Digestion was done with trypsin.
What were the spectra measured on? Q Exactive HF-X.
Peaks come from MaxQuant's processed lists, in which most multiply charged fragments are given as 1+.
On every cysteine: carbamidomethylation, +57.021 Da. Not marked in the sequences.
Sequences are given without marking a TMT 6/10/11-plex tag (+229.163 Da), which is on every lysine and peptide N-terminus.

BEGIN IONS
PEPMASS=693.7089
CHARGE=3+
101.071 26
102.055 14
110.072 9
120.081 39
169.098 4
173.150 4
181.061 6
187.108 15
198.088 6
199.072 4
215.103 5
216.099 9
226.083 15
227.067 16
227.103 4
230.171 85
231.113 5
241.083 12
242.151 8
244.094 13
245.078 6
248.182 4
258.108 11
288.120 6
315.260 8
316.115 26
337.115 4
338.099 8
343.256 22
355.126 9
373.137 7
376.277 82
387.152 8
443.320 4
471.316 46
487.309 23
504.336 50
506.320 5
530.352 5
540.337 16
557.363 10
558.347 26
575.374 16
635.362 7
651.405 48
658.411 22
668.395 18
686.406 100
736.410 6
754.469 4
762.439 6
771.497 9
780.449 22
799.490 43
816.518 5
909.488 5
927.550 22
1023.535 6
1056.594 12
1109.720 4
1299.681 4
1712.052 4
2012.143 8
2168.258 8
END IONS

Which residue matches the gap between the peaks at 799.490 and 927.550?
Gap: 128.060 | Match: glutamine (Q) | Residue mass: 128.059

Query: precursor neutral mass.
The calculation (m/z − 1.00728) × 3 returns 2078.105 Da.

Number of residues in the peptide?
The peptide is 13 residues long.

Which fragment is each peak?
376.277: y1; 504.336: y2; 651.405: y3; 780.449: y4; 909.488: y5; 1023.535: y6; 343.256: b1; 471.316: b2; 558.347: b3; 686.406: b4; 799.490: b5; 927.550: b6; 1056.594: b7; 1299.681: b9; 487.309: y2-NH3; 762.439: y4-H2O; 540.337: b3-H2O; 668.395: b4-H2O; 315.260: a1; 443.320: a2; 530.352: a3; 658.411: a4; 771.497: a5; 198.088: int(QS-H2O); 216.099: int(QS); 226.083: int(EN-H2O); 242.151: int(QL); 244.094: int(EN); 258.108: int(QE); 355.126: int(ENE-H2O); 373.137: int(ENE); 101.071: immonium Q; 102.055: immonium E; 120.081: immonium F; 230.171: whole tag

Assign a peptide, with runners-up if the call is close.
LQSQLQENEEFQK - 99%

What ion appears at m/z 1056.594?
m/z 1056.594 is b7: the first 7 residues (LQSQLQE), charge 1+.

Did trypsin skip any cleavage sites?
Count: 0.

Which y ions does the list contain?
y1, y2, y3, y4, y5 and y6.